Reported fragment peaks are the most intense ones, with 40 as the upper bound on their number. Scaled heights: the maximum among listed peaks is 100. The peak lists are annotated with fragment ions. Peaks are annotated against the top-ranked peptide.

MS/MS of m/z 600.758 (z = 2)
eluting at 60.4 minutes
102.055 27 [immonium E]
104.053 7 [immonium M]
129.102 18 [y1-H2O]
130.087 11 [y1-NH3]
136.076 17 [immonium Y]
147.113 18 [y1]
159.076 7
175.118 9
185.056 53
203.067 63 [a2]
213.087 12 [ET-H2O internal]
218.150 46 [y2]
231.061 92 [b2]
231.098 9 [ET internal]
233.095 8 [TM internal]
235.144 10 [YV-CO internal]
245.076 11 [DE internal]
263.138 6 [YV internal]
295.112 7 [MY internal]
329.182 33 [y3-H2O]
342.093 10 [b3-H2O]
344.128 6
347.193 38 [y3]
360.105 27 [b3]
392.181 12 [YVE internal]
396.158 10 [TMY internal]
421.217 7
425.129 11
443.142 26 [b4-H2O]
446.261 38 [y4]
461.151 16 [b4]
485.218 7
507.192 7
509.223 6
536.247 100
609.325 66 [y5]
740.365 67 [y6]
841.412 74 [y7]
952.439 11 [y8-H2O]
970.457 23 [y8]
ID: DDETMYVEAK (near certain)
Molecular formula: C50H77N11O21S; Calculated mass: 1199.5016 Da; Matched intensity: 79%; Backbone bonds with an ion: 8 of 9; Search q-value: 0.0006; Precursor neutral mass: 1199.501 Da; Order not shown by the fragments: none

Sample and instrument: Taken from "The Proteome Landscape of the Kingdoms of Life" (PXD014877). The sample: organism: Gallus gallus; fraction: high-pH fraction 7. enzyme=trypsin. Run on Q Exactive, fragmented with HCD.